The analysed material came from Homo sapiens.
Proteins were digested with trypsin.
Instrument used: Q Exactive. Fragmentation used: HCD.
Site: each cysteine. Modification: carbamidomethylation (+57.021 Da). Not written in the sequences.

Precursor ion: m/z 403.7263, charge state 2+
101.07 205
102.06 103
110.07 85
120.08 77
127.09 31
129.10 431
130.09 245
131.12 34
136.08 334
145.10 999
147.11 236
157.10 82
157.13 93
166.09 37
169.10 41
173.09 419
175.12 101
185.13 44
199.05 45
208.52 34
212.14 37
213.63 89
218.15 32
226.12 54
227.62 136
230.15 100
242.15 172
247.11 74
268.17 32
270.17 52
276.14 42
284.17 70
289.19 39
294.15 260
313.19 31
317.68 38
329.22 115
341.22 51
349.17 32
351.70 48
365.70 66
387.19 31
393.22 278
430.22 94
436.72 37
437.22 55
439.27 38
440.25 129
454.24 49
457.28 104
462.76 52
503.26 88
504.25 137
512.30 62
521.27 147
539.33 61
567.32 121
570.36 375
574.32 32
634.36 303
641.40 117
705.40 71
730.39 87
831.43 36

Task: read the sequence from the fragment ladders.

Neutral mass 805.438 Da (precursor m/z 403.7263, 2+).

The y ladder begins at 19.018 (water plus a proton) and is read from the C-terminus:
y1 147.11: +128.09 = K
y2 294.15: +147.04 = M(+15.99)
y3 393.22: +99.07 = V
y4 521.27: +128.05 = Q
y5 634.36: +113.09 = L/I
y6 705.40: +71.04 = A
What is left from the last y ion to MH+: 101.05 = T

Peptide match TALQVM[Oxidation]K; calc. mass 805.437 Da. The mass differences alone cannot distinguish L from I.

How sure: 0.99
Ions assigned:
immonium Q 101.07
y(1)-H2O 129.10
y(1)-NH3 130.09
a(2) 145.10
y(1) 147.11
AL-CO internal 157.13
b(2) 173.09
AL internal 185.13
y(2)-CH4SO 230.15
LQ internal 242.15
VM[Oxidation] internal 247.11
b(3)-H2O 268.17
y(2)-H2O 276.14
y(2) 294.15
ALQ internal 313.19
y(5)++ 317.68
y(3)-CH4SO 329.22
LQV internal 341.22
y(3) 393.22
y(4)-CH4SO 457.28
y(4)-H2O 503.26
y(4)-NH3 504.25
y(4) 521.27
y(5)-CH4SO 570.36
y(5) 634.36
y(6)-CH4SO 641.40
y(6) 705.40